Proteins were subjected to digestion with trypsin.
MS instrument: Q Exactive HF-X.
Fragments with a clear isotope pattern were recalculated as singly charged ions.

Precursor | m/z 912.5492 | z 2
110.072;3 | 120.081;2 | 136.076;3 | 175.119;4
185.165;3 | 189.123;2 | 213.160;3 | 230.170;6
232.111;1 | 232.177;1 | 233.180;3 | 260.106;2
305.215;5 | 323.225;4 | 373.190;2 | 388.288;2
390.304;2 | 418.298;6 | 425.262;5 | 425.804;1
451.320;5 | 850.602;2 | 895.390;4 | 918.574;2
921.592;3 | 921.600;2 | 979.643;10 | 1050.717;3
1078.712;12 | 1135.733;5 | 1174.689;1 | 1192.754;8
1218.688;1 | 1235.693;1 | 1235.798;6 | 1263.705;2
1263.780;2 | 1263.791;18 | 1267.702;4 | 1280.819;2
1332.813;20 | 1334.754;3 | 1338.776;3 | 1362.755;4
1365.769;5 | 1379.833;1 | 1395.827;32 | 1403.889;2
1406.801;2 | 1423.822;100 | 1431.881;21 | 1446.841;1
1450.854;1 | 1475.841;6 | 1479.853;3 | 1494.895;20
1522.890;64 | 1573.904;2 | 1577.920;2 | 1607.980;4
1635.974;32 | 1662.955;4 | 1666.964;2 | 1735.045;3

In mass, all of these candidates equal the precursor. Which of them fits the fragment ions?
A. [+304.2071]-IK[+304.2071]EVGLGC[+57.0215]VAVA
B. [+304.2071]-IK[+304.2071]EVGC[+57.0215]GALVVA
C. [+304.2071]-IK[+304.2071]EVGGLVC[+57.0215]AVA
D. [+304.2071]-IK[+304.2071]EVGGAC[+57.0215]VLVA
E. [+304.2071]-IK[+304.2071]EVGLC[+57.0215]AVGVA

The answer is [+304.2071]-IK[+304.2071]EVGGAC[+57.0215]VLVA, option D. The b and y ions that match come to 9 for A, 10 for B, 10 for C, 13 for D and 9 for E.

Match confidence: 0.99
Peak labels: int(VL-CO) = 185.17, y2 = 189.12, int(VL) = 213.16, int(C[+57.0215]V-CO) = 232.11, int(C[+57.0215]V) = 260.11, cleaved tag = 305.22, int(C[+57.0215]VL) = 373.19, a1 = 390.30, b1 = 418.30, b2 = 850.60, b3 = 979.64, a4 = 1050.72, b4 = 1078.71, b5 = 1135.73, b6 = 1192.75, a7 = 1235.80, b7 = 1263.79, a8 = 1395.83, y11 = 1406.80, b8 = 1423.82, a9 = 1494.90, b9 = 1522.89, a10 = 1607.98, b10 = 1635.97, b11 = 1735.05